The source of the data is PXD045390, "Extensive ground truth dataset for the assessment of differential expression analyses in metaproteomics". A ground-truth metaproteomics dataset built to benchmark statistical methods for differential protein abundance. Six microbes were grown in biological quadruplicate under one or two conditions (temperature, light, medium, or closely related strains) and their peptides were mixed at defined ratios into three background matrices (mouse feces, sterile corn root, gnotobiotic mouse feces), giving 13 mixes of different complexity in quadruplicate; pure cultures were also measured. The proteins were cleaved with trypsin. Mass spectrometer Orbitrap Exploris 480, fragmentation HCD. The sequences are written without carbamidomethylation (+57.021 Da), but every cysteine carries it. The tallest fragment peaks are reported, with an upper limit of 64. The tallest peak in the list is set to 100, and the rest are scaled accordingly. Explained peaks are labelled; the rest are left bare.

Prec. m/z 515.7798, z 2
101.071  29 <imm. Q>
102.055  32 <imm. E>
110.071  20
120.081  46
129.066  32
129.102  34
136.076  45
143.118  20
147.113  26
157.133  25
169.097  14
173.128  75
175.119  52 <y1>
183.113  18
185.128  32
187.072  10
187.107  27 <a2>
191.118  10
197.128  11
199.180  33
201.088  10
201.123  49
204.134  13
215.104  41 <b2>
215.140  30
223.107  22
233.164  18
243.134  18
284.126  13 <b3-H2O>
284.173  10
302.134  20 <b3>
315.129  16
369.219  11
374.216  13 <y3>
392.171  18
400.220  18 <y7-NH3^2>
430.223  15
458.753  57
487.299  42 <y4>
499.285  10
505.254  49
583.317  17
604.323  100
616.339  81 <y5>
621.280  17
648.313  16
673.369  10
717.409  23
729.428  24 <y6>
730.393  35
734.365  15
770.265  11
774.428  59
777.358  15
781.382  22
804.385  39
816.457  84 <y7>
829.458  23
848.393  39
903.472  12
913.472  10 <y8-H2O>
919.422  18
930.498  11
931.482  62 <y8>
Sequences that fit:
  VDSLELQAR (99%)
Precursor mass error: -0.4 ppm
Cleavages seen: 7 of 8
Precursor neutral mass: 1029.545 Da
Likely also present: GAEGIVICGR/2 at m/z 516.27, with b2 129.066, b4 315.129, y3 392.171, y4 505.254, y5 604.323, y6 717.409, y7 774.428, y8 903.472